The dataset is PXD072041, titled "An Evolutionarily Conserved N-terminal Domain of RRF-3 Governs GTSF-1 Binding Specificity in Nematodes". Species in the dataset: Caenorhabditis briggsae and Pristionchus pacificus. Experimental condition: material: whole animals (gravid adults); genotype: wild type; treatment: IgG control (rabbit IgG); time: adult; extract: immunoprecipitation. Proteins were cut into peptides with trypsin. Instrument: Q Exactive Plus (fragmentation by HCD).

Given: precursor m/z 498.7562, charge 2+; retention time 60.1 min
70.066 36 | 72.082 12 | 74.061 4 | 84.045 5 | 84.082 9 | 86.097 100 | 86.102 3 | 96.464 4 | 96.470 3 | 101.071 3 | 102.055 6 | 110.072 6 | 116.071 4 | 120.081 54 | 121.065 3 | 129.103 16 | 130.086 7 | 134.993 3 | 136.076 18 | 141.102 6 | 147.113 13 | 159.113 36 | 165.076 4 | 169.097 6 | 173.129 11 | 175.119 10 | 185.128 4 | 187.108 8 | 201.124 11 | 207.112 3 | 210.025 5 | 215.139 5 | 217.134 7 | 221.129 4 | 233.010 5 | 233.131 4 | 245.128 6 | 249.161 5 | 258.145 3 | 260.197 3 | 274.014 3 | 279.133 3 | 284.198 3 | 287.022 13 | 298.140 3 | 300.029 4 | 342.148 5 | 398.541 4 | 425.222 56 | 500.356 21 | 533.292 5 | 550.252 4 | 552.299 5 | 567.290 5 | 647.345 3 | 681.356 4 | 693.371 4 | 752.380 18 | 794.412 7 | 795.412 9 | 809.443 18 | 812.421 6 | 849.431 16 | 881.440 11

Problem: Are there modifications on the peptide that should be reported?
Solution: None.

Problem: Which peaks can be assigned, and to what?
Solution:
147.113 → y1 +K
552.299 → y4 +YLE
681.356 → y5 +E
752.380 → y6 +A
849.431 → y7 +P
425.222 → y7^2
245.128 → b2 +FP
129.103 → y1-18
130.086 → y1-17
258.145 → y2-18
217.134 → a2
141.102 → int(PA-28)
169.097 → int(PA)
298.140 → int(PAE)
70.066 → immonium P
84.045 → immonium E-18
84.082 → immonium K-17
86.097 → immonium L/I
102.055 → immonium E
120.081 → immonium F
136.076 → immonium Y

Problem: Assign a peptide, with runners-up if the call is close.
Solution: FPAEYLEK
Estimated confidence: very high
Other candidates: nothing close

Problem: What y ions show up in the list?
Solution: y1, y4, y5, y6 and y7.

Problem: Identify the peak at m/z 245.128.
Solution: m/z 245.128 = b2; the first 2 residues (FP), charge 1+.

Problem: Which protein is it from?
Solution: Phenylalanine--tRNA ligase alpha subunit (WBGene00116829, A0A2A6D0F1, Pristionchus pacificus), residues 935 to 942.